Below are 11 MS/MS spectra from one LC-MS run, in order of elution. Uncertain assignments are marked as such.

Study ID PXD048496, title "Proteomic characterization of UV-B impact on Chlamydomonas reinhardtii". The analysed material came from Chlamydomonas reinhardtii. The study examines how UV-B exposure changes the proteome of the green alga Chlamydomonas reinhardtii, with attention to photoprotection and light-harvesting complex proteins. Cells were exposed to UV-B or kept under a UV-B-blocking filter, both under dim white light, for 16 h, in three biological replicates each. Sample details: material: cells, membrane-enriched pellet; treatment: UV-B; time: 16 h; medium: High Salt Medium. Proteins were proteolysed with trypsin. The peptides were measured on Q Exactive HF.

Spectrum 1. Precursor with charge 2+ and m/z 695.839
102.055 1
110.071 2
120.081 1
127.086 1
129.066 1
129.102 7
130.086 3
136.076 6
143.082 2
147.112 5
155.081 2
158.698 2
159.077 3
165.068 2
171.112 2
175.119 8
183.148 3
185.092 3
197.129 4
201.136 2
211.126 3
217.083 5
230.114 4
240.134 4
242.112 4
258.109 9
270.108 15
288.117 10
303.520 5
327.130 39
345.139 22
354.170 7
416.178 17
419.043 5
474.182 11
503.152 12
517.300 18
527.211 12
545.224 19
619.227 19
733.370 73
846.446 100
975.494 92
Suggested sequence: [+27.9949]-SATGAELSEEQIK (fairly confident, 90%)
Modifications: formylation on the N-terminus
Matched intensity: 82%
Order not fixed by the main ion series: S1-T3, S8-E9, E10-I12
Assigned peaks: 147.11 y1; 517.30 y4; 733.37 y6; 846.45 y7; 975.49 y8; 288.12 b3; 345.14 b4; 416.18 b5; 545.22 b6; 129.10 y1-H2O; 130.09 y1-NH3; 270.11 b3-H2O; 327.13 b4-H2O; 527.21 b6-H2O; 159.08 a2; 129.07 int(GA); 217.08 int(SE); 230.11 int(ATG); 258.11 int(EQ); 474.18 int(SEEQ); 102.06 E immonium

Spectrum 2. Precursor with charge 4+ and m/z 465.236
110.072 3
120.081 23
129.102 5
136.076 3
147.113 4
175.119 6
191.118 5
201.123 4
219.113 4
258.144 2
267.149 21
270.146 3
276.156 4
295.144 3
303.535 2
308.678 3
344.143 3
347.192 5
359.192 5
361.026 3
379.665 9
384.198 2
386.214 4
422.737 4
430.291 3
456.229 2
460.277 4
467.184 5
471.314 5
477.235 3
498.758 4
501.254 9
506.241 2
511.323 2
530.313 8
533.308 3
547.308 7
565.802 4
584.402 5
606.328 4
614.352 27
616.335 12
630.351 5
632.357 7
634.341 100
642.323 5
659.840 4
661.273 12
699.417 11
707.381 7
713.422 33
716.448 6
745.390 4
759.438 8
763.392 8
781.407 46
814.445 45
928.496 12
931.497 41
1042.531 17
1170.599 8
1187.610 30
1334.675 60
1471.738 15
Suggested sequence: N[+0.9840]GTLHFGAQSVEADRVR (fairly confident, 90%)
Modifications: deamidation on N1
Matched intensity: 31%
Order not fixed by the main ion series: N1-L4, A8-Q9, A13-D14, R15-V16
Assigned peaks: 175.12 y1; 430.29 y3; 308.68 y5++; 745.39 y6; 422.74 y7++; 931.50 y8; 565.80 y10++; 1187.61 y11; 1334.68 y12; 1471.74 y13; 1042.53 y9-NH3; 1170.60 y11-NH3; 506.24 b5-H2O; 110.07 H immonium; 120.08 F immonium

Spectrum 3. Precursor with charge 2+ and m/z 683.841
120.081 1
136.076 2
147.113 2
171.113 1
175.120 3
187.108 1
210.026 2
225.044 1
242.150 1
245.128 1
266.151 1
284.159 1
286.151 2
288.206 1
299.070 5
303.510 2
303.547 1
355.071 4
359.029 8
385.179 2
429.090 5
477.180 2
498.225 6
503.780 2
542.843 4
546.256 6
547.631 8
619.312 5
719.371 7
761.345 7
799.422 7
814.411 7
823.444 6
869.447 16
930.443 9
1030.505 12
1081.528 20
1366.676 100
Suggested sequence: [+27.9949]-TRPDGEVFVYR (fairly confident, 85%)
Modifications: formylation on the N-terminus
Matched intensity: 61%
Order not fixed by the main ion series: P3-D4, G5-F8, V9-Y10
Assigned peaks: 175.12 y1; 869.45 y7; 1081.53 y9; 619.31 y10++; 286.15 b2; 498.23 b4; 930.44 b8; 1366.68 precursor; 120.08 F immonium; 136.08 Y immonium

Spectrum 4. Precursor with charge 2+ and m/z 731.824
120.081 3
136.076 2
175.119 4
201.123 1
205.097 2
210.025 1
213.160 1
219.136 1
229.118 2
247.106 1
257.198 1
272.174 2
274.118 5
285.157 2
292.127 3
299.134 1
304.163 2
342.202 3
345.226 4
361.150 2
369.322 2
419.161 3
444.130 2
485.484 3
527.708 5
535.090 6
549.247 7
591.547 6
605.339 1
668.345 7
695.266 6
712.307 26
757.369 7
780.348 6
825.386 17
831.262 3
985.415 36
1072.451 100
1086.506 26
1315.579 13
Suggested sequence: FGSVSC[+57.0215]LYYD[-18.0106]NR (fairly confident, 85%)
Modifications: carbamidomethylation on C6 and dehydration on D10
Matched intensity: 69%
Order not fixed by the main ion series: Y9-N11
Assigned peaks: 175.12 y1; 549.25 y4; 712.31 y5; 825.39 y6; 985.42 y7; 1072.45 y8; 1315.58 y11; 205.10 b2; 292.13 b3; 695.27 y5-NH3; 274.12 b3-H2O; 120.08 F immonium; 136.08 Y immonium

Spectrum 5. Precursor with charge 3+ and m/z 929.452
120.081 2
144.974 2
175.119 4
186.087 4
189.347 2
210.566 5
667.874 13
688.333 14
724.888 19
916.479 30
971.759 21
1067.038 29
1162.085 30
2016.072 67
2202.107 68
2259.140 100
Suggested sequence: ANFEGADM[+15.9949]TNAVVDRVDFTNANLKR picked at isotope +2 (tentative, 60%)
Assigned peaks: 175.12 y1; 724.89 y12++; 916.48 y16++; 1162.09 y21++; 186.09 b2; 2016.07 y18-CH4SO; 2259.14 y21-CH4SO; 120.08 F immonium

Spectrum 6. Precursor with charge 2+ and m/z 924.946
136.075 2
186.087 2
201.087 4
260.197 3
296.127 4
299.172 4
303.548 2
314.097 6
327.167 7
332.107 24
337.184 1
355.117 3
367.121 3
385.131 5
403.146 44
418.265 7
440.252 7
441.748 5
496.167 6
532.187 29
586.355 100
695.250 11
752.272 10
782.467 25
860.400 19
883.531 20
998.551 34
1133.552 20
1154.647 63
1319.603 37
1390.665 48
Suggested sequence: [+27.9949]-SSEAEYGVDTPVPASALK (fairly confident, 90%)
Modifications: formylation on the N-terminus
Matched intensity: 68%
Order not fixed by the main ion series: S1-E3, T10-V12, P13-A14, S15-A16, L17-K18
Assigned peaks: 260.20 y2; 418.27 y4; 586.36 y6; 883.53 y9; 998.55 y10; 1154.65 y12; 332.11 b3; 403.15 b4; 532.19 b5; 695.25 b6; 752.27 b7; 314.10 b3-H2O; 385.13 b4-H2O; 201.09 int(EA); 327.17 int(PASA); 440.25 int(PASAL); 136.08 Y immonium

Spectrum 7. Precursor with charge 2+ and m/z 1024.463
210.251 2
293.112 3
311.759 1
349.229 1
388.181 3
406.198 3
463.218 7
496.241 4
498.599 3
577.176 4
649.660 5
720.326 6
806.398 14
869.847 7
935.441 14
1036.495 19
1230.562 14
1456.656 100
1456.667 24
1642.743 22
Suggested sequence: [+27.9949]-YTIGEPEGHTEWVSC[+57.0215]VR (fairly confident, 85%)
Modifications: formylation on the N-terminus and carbamidomethylation on C15
Matched intensity: 49%
Order not fixed by the main ion series: Y1-T2, P6-E7, G8-H9, W12-R17
Assigned peaks: 806.40 y6; 935.44 y7; 1036.50 y8; 1230.56 y10; 1456.67 y12; 1642.74 y14; 293.11 b2; 406.20 b3; 463.22 b4; 720.33 y12-NH3++

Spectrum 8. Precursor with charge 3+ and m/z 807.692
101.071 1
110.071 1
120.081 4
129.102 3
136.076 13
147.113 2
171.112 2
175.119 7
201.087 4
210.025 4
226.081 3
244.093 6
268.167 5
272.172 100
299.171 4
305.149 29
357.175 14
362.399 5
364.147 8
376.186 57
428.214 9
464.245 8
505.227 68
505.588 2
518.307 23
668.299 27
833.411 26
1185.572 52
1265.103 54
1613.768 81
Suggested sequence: [+27.9949]-IYAEYLGGAVTC[+57.0215]DAHHM[+15.9949]TDPR (tentative, 40%)
Assigned peaks: 175.12 y1; 272.17 y2; 305.15 b2; 376.19 b3; 505.23 b4; 171.11 int(LG); 201.09 int(AE); 299.17 int(LGGA); 364.15 int(YAE); 110.07 H immonium; 136.08 Y immonium

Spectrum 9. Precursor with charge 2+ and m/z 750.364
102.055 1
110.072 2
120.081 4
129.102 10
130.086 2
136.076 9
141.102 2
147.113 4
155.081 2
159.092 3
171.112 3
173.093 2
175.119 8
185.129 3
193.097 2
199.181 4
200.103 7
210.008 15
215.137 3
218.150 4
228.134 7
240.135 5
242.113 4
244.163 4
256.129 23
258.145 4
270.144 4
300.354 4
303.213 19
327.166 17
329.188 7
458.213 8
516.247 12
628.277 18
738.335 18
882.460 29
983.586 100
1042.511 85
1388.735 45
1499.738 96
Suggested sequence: [+27.9949]-NIAMGYVDKDFAK (tentative, 40%)
Assigned peaks: 147.11 y1; 218.15 y2; 1042.51 y9; 256.13 b2; 327.17 b3; 458.21 b4; 129.10 y1-H2O; 130.09 y1-NH3; 228.13 a2; 120.08 F immonium; 136.08 Y immonium

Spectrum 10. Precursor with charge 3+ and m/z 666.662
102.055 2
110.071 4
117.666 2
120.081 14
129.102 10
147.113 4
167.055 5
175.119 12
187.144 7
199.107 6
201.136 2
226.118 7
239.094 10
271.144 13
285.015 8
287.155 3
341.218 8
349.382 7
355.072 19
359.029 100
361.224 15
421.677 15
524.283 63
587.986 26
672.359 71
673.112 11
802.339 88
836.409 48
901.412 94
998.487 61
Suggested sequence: [+27.9949]-GLDSTYHVVVNNFYVSR (tentative, 40%)
Assigned peaks: 175.12 y1; 361.22 y3; 524.28 y4; 199.11 b2; 802.34 b7; 901.41 b8; 110.07 H immonium; 120.08 F immonium

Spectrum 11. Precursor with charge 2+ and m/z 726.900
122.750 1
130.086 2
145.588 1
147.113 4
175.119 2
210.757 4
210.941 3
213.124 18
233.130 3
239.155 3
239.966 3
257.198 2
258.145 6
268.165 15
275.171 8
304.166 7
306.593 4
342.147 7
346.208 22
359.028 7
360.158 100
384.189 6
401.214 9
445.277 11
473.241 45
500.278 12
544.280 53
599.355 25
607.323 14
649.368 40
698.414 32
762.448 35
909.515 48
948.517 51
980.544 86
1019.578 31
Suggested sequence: [+27.9949]-LAM[+15.9949]LAFLGFVAQK (fairly confident, 90%)
Modifications: formylation on the N-terminus and oxidation on M3
Matched intensity: 68%
Order not fixed by the main ion series: L1-A2, G8-F9
Assigned peaks: 147.11 y1; 275.17 y2; 346.21 y3; 445.28 y4; 649.37 y6; 762.45 y7; 909.52 y8; 980.54 y9; 213.12 b2; 360.16 b3; 473.24 b4; 544.28 b5; 130.09 y1-NH3; 258.15 y2-NH3; 342.15 b3-H2O; 304.17 int(GFV)